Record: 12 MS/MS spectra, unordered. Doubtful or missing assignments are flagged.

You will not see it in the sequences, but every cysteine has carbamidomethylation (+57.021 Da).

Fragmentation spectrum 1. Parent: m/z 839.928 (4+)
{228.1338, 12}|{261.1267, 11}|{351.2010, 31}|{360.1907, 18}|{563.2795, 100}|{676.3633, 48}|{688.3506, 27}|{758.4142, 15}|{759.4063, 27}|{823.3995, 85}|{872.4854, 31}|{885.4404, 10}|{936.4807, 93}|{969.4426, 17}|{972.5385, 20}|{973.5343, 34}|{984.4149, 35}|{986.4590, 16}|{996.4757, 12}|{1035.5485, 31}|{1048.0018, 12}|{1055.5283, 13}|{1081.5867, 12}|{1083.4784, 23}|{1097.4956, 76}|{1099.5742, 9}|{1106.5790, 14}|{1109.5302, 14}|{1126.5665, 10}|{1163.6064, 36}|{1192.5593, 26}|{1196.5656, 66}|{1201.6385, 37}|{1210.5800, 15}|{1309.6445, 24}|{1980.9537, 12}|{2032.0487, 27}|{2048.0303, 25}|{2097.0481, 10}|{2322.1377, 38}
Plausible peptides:
1. IPYDHSQQQVLGDGSKGGLNVGAVLM[Oxidation]LPDGFK: fairly high, 90%
Explained intensity: 66%
Peak identities: internal QV 228.1338; internal LM[Oxidation] 261.1267; y3 351.2010; internal VLM[Oxidation] 360.1907; y5 563.2795; y6 676.3633; y7 823.3995; y8-CH4SO 872.4854; y8 936.4807; b8 969.4426; y9 1035.5485; b20^2+ 1048.0018; b9 1097.4956; y10 1106.5790; y11 1163.6064; b10 1196.5656; b11 1309.6445; b19 1980.9537; y21 2048.0303; b23 2322.1377

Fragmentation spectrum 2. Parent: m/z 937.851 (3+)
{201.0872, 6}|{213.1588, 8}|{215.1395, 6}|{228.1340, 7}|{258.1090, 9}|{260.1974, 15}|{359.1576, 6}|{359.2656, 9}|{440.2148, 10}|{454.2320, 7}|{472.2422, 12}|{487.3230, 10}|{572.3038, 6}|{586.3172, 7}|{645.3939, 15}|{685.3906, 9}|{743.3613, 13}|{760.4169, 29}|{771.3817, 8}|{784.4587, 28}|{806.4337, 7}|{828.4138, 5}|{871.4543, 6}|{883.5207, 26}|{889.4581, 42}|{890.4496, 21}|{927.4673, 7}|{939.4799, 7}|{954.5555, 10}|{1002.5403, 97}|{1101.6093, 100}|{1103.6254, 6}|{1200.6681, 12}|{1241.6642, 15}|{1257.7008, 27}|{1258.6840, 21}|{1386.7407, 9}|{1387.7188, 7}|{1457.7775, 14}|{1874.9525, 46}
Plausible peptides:
1. VKENTLVVAGTEIAEGVVIEDSAQVLK: high, 99%
Explained intensity: 76%
Peak identities: internal AE 201.0872; internal LV 213.1588; internal TL 215.1395; internal QV 228.1340; internal AEG 258.1090; y2 260.1974; internal AGTE 359.1576; y3 359.2656; b4-NH3 454.2320; y4 487.3230; b5 572.3038; y6 645.3939; b6 685.3906; y7 760.4169; b7 784.4587; b16^2+ 806.4337; y8-H2O 871.4543; b8 883.5207; y8 889.4581; b9 954.5555; y9 1002.5403; y10 1101.6093; y11 1200.6681; b12 1241.6642; y12 1257.7008; y13 1386.7407; y14 1457.7775

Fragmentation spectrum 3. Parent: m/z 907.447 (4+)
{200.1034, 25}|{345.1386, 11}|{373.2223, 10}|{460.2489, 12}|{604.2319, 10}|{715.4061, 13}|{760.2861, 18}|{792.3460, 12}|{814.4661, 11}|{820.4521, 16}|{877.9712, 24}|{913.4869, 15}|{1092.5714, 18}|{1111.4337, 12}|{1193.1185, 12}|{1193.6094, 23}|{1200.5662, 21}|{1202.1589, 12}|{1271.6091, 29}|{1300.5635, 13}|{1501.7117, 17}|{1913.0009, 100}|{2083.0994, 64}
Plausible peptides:
1. SAADDYHPGQSLGGSTGLSADDQVVRVEVAALSTPR: fairly high, 90%
Explained intensity: 68%
Peak identities: b4 345.1386; y3 373.2223; y4 460.2489; y7 715.4061; b7 760.2861; y8 814.4661; y15^2+ 820.4521; y16^2+ 877.9712; y17^2+ 913.4869; y21^2+ 1092.5714; b11-H2O 1111.4337; y24^2+ 1193.1185; y18 1913.0009; y20 2083.0994

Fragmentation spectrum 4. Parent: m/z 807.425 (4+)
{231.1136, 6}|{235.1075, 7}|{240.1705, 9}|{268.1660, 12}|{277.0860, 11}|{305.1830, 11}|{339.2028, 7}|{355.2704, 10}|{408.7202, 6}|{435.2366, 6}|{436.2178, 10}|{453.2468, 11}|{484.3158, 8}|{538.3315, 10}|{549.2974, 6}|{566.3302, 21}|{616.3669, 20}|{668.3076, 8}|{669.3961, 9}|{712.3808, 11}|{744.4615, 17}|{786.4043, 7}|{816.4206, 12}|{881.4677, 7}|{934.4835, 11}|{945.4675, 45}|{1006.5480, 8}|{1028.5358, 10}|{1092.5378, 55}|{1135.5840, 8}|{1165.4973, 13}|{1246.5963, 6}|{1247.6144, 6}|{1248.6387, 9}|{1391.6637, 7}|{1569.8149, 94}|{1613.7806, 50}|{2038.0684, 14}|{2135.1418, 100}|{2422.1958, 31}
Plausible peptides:
1. KLIEANM[Oxidation]EFPGLANIPSHLEFDKPTLTGK: high, 99%
Explained intensity: 76%
Peak identities: internal PGL 268.1660; internal M[Oxidation]E 277.0860; y3 305.1830; internal PGLA 339.2028; b3 355.2704; b7^2+ 408.7202; internal IPSH 435.2366; internal PGLAN 453.2468; b4 484.3158; b5-NH3 538.3315; internal PGLANI 566.3302; y6 616.3669; b6 669.3961; y20^3+ 712.3808; y7 744.4615; b7 816.4206; b8-CH4SO 881.4677; y17^2+ 934.4835; b8 945.4675; y9 1006.5480; b9-CH4SO 1028.5358; b9 1092.5378; y10 1135.5840; b11 1246.5963; y14 1569.8149; y19 2038.0684; y20 2135.1418

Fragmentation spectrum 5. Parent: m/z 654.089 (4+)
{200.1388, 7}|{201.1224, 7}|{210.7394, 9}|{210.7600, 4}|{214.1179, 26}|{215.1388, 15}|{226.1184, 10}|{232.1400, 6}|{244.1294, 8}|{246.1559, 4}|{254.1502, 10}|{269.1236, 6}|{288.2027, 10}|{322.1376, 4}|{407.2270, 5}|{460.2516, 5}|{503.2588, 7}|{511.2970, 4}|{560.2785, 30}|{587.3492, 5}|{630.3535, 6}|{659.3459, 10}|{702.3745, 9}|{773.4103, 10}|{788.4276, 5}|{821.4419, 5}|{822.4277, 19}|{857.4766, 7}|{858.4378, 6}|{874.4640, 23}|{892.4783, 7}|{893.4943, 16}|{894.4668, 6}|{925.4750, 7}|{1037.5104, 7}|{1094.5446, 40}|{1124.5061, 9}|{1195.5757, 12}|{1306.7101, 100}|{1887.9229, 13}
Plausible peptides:
1. VNIGAGTITANYDGVNKHQTVIGDR: fairly high, 90%
Explained intensity: 12%
Peak identities: b2 214.1179; y4 460.2516; y7 788.4276; y15^2+ 858.4378; y8 925.4750; y17 1887.9229

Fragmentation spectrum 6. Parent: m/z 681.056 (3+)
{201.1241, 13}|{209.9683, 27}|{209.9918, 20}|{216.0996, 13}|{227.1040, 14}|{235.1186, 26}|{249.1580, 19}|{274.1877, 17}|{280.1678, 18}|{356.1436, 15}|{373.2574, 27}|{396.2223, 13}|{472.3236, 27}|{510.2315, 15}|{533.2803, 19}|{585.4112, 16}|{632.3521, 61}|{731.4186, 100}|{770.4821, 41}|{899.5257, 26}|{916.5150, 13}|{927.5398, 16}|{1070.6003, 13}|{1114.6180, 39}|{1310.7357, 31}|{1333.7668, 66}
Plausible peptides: not identified

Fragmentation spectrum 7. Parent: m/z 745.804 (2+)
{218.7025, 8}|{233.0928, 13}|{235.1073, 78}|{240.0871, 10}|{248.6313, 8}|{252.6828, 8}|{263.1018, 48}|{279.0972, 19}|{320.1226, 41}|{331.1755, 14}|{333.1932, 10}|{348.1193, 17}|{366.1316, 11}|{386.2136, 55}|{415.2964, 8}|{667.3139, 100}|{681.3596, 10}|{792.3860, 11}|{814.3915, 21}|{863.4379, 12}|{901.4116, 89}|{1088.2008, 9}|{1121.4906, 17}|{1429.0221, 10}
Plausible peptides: no reliable match

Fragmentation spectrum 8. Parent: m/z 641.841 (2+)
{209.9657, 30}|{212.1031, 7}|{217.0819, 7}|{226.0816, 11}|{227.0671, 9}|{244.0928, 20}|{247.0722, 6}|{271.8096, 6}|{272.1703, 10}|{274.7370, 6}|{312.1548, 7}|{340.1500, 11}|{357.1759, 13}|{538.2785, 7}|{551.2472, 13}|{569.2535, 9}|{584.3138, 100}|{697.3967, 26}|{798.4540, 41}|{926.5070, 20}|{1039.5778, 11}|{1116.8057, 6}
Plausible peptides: unidentified

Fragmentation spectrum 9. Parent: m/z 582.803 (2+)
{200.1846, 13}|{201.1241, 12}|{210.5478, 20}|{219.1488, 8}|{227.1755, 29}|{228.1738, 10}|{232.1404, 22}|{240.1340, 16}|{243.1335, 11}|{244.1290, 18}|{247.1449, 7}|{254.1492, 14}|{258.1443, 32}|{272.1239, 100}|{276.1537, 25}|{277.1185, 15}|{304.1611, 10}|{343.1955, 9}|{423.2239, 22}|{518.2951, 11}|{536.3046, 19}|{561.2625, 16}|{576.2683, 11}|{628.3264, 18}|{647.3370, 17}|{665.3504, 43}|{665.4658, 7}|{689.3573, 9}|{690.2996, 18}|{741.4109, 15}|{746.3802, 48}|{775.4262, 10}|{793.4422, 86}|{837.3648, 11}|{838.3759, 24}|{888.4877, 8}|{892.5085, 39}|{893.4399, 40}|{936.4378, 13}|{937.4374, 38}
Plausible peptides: unknown

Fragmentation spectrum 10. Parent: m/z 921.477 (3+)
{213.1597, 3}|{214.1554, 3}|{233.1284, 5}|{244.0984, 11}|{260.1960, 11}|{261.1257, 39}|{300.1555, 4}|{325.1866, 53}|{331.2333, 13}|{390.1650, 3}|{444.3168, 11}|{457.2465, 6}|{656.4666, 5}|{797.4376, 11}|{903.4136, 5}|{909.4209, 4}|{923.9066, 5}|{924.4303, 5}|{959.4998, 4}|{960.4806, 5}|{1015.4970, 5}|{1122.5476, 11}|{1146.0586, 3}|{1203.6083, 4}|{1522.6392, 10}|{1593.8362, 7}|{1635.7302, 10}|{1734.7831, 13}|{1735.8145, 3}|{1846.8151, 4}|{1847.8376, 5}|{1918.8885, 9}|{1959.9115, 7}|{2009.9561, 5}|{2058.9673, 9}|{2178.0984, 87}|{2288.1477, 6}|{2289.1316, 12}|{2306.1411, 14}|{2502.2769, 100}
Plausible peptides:
1. IM[Oxidation]PVQPATAEDWRTEYSDLVLAIK: fairly high, 90%
Explained intensity: 71%
Peak identities: internal LV 213.1597; a2 233.1284; y2 260.1960; b2 261.1257; internal PVQ 325.1866; y3 331.2333; y4 444.3168; b4 457.2465; y6 656.4666; y13^2+ 797.4376; y19 2178.0984; y20-H2O 2288.1477; y20-NH3 2289.1316; y20 2306.1411; y22 2502.2769

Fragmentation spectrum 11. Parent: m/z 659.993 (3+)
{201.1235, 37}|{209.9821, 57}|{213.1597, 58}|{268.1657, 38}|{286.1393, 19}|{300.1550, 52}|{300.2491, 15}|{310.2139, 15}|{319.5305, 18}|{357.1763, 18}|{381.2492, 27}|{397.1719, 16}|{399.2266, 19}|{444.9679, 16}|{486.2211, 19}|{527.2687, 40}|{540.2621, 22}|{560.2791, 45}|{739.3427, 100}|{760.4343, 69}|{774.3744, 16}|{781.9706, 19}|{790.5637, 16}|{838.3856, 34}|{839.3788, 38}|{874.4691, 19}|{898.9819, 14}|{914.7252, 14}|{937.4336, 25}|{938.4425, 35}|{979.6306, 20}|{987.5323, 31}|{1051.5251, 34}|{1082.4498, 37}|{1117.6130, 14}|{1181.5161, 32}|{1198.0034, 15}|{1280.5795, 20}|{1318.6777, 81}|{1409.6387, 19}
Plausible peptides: unknown

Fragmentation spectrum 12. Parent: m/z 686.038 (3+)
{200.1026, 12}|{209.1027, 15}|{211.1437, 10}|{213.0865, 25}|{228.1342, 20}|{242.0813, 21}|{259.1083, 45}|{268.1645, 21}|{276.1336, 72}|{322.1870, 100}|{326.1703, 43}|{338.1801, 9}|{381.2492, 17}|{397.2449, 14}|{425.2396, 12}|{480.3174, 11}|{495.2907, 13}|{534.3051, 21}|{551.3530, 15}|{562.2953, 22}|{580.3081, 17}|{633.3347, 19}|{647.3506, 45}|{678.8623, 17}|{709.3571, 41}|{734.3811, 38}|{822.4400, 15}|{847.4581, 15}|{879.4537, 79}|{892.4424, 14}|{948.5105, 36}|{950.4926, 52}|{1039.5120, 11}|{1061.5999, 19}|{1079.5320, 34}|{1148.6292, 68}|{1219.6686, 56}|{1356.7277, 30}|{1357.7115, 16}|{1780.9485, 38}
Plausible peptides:
1. FQPDLVHASLTLSPLDFR: fairly high, 90%
Explained intensity: 61%
Peak identities: internal HA 209.1027; internal PL 211.1437; internal PD 213.0865; b2-NH3 259.1083; b2 276.1336; y2 322.1870; internal PDL 326.1703; internal PDLV 425.2396; internal PDLVH 562.2953; internal PDLVHA 633.3347; y5 647.3506; y12^2+ 678.8623; y6 734.3811; y7 847.4581; y8 948.5105; y9 1061.5999; y10 1148.6292; y11 1219.6686; y12 1356.7277; y16 1780.9485

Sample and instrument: Organisms in this study: Synechococcus sp. and Picosynechococcus sp. PCC 7002. APEX2 proximity labelling was used to map the thylakoid lumen proteome of the cyanobacterium Synechococcus sp. PCC 7002. Biotinylated proteins from cells expressing lumen-targeted PsbU-APEX2 were compared with those from cells expressing cytoplasmic GFP-APEX2 (two independent samples each) by label-free proteomics. For digestion, trypsin was used. Instrument: Q Exactive HF-X. Fragment peaks have been charge-reduced to 1+ wherever their charge could be determined.